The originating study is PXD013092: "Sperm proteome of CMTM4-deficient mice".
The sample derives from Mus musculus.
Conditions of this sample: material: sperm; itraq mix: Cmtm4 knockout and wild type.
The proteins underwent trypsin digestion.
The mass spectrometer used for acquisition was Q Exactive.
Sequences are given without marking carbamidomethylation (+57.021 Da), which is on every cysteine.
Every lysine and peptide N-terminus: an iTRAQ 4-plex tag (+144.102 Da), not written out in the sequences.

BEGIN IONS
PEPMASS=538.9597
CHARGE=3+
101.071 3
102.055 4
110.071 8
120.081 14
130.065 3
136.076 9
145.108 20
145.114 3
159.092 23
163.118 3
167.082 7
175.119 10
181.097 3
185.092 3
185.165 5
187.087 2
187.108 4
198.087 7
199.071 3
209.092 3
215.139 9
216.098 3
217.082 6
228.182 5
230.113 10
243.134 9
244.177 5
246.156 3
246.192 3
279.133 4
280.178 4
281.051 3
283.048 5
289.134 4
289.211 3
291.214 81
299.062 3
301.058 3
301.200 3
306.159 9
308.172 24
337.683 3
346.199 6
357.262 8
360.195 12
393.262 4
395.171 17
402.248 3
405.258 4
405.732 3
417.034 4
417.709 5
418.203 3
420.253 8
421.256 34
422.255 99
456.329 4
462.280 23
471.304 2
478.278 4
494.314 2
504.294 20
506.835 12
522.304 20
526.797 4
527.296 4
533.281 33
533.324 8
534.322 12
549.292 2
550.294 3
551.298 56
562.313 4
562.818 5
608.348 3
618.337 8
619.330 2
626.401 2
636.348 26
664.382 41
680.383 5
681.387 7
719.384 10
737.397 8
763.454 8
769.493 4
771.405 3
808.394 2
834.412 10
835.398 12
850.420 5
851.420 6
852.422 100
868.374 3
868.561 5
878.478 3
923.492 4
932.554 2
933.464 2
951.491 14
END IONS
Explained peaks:
mz,ion
102.055,E immonium
136.076,Y immonium
145.108,intact tag
198.087,int TN-H2O
199.071,int TD-H2O
215.139,int IT
216.098,int TN
217.082,int TD
243.134,int LE
280.178,a1
291.214,y1
308.172,b1
393.262,a2
421.256,b2
422.255,y2
494.314,a3
504.294,b3-H2O
522.304,b3
533.281,p-NH3(3+)
551.298,y3
608.348,a4
618.337,b4-H2O
636.348,b4
664.382,y4
719.384,b5-H2O
737.397,b5
763.454,y5
834.412,b6-H2O
835.398,b6-NH3
852.422,b6
878.478,y6
923.492,a7
951.491,b7
Top candidate: YITNTDVLEMK, 0.99
PTMs: only the fixed ones; Chemical formula: C66[13C]6H119N15[15N]2O22S; Mass error: -0.3 ppm; Intensity explained: 65%; Bond coverage: 10 of 10; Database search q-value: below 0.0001; Protein: Transmembrane emp24 domain-containing protein 5 (Tmed5, Q9CXE7); Residues: 142-152; Species: Mus musculus; Neutral mass: 1613.857 Da